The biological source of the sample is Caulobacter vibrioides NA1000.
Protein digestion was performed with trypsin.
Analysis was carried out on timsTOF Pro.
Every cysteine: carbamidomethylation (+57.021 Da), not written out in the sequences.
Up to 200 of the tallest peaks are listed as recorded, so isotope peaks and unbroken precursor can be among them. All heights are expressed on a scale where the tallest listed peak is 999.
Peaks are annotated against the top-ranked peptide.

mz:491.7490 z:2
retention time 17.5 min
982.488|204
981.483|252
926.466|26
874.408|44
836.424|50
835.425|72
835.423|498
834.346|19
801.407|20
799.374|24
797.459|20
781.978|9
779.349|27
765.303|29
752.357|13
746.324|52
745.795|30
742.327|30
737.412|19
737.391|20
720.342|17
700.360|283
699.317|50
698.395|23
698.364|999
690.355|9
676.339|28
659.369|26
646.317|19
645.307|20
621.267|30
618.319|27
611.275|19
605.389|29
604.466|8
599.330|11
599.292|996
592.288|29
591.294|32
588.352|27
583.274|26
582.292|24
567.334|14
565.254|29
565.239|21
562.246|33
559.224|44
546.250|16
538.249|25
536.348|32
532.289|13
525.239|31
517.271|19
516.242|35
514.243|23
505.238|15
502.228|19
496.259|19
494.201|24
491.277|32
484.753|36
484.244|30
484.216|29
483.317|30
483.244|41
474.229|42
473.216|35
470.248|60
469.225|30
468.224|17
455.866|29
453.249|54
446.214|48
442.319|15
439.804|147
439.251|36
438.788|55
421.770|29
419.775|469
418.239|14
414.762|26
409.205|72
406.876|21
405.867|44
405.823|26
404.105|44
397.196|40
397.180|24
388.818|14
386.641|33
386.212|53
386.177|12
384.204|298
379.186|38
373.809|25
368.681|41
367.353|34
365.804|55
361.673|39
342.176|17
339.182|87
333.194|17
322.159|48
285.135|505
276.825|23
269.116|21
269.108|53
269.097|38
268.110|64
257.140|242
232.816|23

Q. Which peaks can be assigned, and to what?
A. y5+ (599.292); y6+ +V (698.364); y7+ +H (835.423); b2+ +FH (285.135); b3+ +V (384.204); y3-NH3+ (468.224); a2+ (257.140); p+ (982.488); y7+ 13C (836.424)

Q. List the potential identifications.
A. FHVGGFYR (confidence 95%)

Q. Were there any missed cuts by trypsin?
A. It has none.

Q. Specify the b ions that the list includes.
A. b2 and b3.

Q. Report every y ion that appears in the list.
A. y5, y6 and y7.